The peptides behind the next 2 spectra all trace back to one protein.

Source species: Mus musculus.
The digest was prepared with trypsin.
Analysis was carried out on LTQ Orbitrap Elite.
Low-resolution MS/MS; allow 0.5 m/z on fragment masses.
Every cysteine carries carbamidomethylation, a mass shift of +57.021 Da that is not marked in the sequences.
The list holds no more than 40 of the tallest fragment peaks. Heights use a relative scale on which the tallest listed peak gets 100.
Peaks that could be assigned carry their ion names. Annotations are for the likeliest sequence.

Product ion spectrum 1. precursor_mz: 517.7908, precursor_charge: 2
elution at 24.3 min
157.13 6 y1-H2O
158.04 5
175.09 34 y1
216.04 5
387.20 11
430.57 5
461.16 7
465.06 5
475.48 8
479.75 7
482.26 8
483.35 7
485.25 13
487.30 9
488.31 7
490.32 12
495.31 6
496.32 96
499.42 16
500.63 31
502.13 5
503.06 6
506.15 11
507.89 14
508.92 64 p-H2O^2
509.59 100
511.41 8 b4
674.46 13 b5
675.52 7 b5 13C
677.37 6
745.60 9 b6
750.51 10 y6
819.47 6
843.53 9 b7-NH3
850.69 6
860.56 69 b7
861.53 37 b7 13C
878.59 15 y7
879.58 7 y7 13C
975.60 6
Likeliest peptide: RQILYADR
Chance of being right: 0.99

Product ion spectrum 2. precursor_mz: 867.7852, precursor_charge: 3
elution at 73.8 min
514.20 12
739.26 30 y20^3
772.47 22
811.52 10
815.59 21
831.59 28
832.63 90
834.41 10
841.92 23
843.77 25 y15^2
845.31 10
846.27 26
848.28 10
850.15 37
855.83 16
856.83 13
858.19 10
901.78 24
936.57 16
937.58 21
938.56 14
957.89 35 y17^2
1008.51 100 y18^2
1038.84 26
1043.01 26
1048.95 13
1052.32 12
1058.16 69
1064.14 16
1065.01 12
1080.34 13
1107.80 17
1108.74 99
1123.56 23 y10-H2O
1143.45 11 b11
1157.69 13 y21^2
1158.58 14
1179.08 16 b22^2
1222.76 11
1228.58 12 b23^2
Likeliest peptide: GTEVTVTIDKVTSEDSGRYGIFVK
Chance of being right: 0.99

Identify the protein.
Myomesin-3 (Myom3, A2ABU4).

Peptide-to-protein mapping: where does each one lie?
RQILYADR (320-327), GTEVTVTIDKVTSEDSGRYGIFVK (1389-1412).

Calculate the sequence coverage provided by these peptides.
A total of 32 of 1439 residues (2%).